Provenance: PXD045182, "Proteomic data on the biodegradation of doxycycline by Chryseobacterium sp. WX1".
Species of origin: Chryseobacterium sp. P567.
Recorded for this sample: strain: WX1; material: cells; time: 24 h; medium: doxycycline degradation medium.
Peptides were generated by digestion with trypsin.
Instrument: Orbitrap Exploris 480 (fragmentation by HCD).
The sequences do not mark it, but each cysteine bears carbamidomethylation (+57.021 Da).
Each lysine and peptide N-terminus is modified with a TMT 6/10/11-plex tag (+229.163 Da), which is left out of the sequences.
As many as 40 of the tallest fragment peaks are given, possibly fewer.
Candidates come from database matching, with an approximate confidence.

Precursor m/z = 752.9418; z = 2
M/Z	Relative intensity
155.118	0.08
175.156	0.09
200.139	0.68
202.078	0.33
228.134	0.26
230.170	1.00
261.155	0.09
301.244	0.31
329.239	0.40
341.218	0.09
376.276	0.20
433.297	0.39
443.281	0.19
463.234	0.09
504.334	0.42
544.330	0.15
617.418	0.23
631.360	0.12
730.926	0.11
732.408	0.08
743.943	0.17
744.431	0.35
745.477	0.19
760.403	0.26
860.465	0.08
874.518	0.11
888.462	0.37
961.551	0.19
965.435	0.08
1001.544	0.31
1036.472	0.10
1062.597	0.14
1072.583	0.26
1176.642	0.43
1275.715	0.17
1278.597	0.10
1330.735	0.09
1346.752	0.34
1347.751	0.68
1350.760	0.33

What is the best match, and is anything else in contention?
VNTSEQLAGK - 0.99

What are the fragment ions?
230.170: cleaved tag
301.244: a_1
329.239: b_1
376.276: y_1
433.297: y_2
443.281: b_2
504.334: y_3
544.330: b_3
617.418: y_4
631.360: b_4
732.408: a_5
744.431: precursor-NH3 2+
745.477: y_5
760.403: b_5
860.465: a_6
874.518: y_6
888.462: b_6
961.551: y_7
1001.544: b_7
1062.597: y_8
1072.583: b_8
1176.642: y_9